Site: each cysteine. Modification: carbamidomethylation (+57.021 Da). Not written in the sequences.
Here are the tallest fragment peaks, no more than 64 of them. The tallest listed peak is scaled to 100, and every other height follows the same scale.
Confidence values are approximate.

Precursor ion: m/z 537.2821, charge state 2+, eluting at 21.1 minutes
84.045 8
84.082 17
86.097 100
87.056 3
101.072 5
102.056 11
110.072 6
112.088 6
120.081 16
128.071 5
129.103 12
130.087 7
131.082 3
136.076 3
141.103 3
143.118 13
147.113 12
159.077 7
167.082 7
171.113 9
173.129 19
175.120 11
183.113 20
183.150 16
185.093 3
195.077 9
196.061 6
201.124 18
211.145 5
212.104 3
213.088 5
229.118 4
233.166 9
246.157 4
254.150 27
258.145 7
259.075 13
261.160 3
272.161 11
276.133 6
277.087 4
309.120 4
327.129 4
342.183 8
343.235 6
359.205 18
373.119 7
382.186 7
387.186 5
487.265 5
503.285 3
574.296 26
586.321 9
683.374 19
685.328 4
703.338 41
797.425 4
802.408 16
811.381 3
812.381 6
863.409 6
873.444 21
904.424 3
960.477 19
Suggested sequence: ISAVESQPSR
ID confidence: firm
Precursor error: -1.5 ppm
Cleavages seen: 8 of 9
Organism: Homo sapiens
Measured neutral mass: 1072.550 Da
Peaks accounted for:
  175.120 y1
  359.205 y3
  487.265 y4
  574.296 y5
  703.338 y6
  802.408 y7
  873.444 y8
  960.477 y9
  201.124 b2
  272.161 b3
  685.328 y6-H2O
  183.113 b2-H2O
  254.150 b3-H2O
  173.129 a2
  131.082 internal SA-CO
  143.118 internal AV-CO
  159.077 internal SA
  167.082 internal PS-H2O
  171.113 internal AV
  185.093 internal PS
  229.118 internal VE
  258.145 internal SAV
  387.186 internal SAVE
  84.045 Imm-E-H2O
  86.097 Imm-L/I
  101.072 Imm-Q
  102.056 Imm-E
  112.088 Imm-R-NH3

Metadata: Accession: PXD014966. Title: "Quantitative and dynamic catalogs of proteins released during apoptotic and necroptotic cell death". Origin (species): Homo sapiens. Recorded for this sample: time: 7 h; method: label-free. Digestion protease: trypsin. Fragmentation was carried out by HCD.